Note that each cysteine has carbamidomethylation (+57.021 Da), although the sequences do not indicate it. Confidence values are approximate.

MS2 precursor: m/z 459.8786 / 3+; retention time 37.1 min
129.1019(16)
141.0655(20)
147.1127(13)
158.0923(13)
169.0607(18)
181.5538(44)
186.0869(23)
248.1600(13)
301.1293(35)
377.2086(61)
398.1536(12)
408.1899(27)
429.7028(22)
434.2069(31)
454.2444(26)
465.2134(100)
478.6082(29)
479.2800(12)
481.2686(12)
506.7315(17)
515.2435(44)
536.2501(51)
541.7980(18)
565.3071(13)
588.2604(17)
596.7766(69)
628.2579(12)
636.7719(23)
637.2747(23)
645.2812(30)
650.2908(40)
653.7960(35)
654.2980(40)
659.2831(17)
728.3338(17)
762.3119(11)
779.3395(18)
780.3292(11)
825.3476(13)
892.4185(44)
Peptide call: ANYHLENAGCTK (prob. 99%)
Theoretical neutral mass: 1376.6143 Da
Precursor mass error: -0.2 ppm
Matched intensity: 65%
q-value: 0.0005
Source protein: Plastin-2 (Lcp1, Q61233)
Location: 274-285
Measured neutral mass: 1376.614 Da
Specificity: one end was not made by the enzyme
Residues the ladder does not order: none
Peak annotations:
129.1019(16) <y1-H2O>
141.0655(20) <n/a>
147.1127(13) <y1>
158.0923(13) <a2>
169.0607(18) <b2-NH3>
181.5538(44) <n/a>
186.0869(23) <b2>
248.1600(13) <y2>
301.1293(35) <int. YH>
377.2086(61) <n/a>
398.1536(12) <n/a>
408.1899(27) <y3>
429.7028(22) <n/a>
434.2069(31) <n/a>
454.2444(26) <n/a>
465.2134(100) <y4>
478.6082(29) <n/a>
479.2800(12) <n/a>
481.2686(12) <n/a>
506.7315(17) <y9-NH3++>
515.2435(44) <y9++>
536.2501(51) <y5>
541.7980(18) <n/a>
565.3071(13) <n/a>
588.2604(17) <y10-NH3++>
596.7766(69) <y10++>
628.2579(12) <n/a>
636.7719(23) <n/a>
637.2747(23) <n/a>
645.2812(30) <y11-NH3++>
650.2908(40) <y6>
653.7960(35) <y11++>
654.2980(40) <y11++ isotope>
659.2831(17) <n/a>
728.3338(17) <b6>
762.3119(11) <y7-NH3>
779.3395(18) <y7>
780.3292(11) <n/a>
825.3476(13) <b7-NH3>
892.4185(44) <y8>

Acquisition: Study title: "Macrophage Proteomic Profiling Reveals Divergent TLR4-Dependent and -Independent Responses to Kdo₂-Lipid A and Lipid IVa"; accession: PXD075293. Taxonomy: Mus musculus. Conditions of this sample: strain: immortalized bone-marrow-derived macrophages (iBMDM); material: cells; genotype: wild type; treatment: Pam3CSK4 priming then transfected Kdo2-lipid A (double stimulation); time: 6 h priming then 24 h transfection. Digestion enzyme: trypsin. Fragmentation: HCD; instrument: LTQ Orbitrap Elite.